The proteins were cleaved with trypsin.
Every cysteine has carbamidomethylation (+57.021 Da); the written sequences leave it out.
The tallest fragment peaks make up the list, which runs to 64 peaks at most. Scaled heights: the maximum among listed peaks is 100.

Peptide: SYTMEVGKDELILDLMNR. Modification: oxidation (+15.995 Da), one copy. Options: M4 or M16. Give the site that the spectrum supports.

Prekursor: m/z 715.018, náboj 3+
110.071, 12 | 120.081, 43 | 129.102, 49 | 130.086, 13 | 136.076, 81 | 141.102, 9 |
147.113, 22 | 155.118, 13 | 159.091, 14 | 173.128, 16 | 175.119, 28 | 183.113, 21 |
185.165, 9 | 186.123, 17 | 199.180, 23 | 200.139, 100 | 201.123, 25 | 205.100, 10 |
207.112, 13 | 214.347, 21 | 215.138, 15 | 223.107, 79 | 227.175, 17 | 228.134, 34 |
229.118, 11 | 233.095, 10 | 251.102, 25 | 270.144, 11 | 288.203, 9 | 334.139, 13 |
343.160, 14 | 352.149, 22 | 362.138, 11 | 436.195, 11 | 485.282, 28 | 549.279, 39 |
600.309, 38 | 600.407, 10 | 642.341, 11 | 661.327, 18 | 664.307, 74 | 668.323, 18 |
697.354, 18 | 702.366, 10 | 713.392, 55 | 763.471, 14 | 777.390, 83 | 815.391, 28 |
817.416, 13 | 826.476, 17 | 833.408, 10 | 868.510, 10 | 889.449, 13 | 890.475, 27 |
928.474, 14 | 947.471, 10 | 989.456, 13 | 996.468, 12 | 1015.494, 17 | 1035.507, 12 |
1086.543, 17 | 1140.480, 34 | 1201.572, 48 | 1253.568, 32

When tested against y4+ at 549.279, y5+ at 664.307 and y6+ at 777.390, the placement at M16 holds and the placement at M4 does not. The peptide is SYTMEVGKDELILDLM(ox)NR, with the modification on M16.

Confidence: 99%
Assigned peaks: 136.076 immonium Y, 175.119 y1+, 223.107 a2+, 251.102 b2+, 334.139 b3-H2O+, 352.149 b3+, 362.138 internal TME, 436.195 y3+, 485.282 y4-CH4SO+, 549.279 y4+, 600.309 y5-CH4SO+, 664.307 y5+, 713.392 y6-CH4SO+, 777.390 y6+, 826.476 y7-CH4SO+, 890.475 y7+, 1140.480 b10+, 1253.568 b11+